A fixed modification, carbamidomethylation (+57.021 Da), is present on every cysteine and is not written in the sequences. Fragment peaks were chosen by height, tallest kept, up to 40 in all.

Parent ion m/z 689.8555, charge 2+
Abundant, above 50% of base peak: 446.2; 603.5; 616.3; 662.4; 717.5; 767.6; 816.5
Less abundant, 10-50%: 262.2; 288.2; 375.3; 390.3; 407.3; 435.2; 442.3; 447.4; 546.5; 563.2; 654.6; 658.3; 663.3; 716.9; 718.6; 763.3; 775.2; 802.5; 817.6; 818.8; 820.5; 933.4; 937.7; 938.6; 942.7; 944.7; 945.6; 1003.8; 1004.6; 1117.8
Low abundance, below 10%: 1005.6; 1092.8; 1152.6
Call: [+42.0106]-MNFQVTGLALDK (prob. 99%)
Mods: acetylation on the N-terminus
Intensity explained: 76%
Bond coverage: 10 of 11
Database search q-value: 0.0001
Taxon: Mus musculus
Annotation:
ion	m/z
y2	262.2
y3	375.3
y4	446.2
y6	616.3
y7	717.5
y8	816.5
y9	944.7
y10^2	546.5
y11^2	603.5
b2	288.2
b3	435.2
b4	563.2
b5	662.4
b6	763.3
b7	820.5
b8	933.4
b9	1004.6
b10	1117.8
b7-H2O	802.5
a3	407.3
y4 M+1	447.4
b5 M+1	663.3
y7 M+1	718.6
y8 M+1	817.6
y9 M+1	945.6
b9 M+1	1005.6

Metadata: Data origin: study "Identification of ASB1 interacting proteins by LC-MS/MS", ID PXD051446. Material from Mus musculus was analysed. Sample conditions: material: testis; treatment: anti-ASB1 immunoprecipitation; extract: immunoprecipitate, in-gel tryptic digest. The proteins underwent trypsin digestion. Acquired on LTQ Orbitrap Velos. MS2 resolution: low (0.5 m/z tolerance).